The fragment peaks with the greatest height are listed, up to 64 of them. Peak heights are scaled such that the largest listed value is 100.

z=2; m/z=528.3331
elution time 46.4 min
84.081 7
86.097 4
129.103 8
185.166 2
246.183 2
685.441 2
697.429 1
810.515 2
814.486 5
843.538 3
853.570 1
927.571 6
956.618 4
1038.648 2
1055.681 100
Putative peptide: KLEGLLRQV
Match confidence: 65%
Other contenders: KLEQRIIGV (prob. 25%)
More than one peptide fits the precursor and some of the fragments.
Marked peaks for the leading candidate:
84.081: imm K-NH3
86.097: imm L/I
685.441: y6
810.515: b7
814.486: y7
927.571: y8

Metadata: The sample was obtained from Homo sapiens. Experimental condition: run type: fraction series; strain: SK-N-MC expressing HLA-A*02:01; material: cells; health: Ewing sarcoma; treatment: untreated; extract: HLA class I peptides (bb7.2 immunoprecipitation); fraction: 9. The peptides were not produced by a protease digestion step. Tandem mass spectra were obtained on Orbitrap Fusion.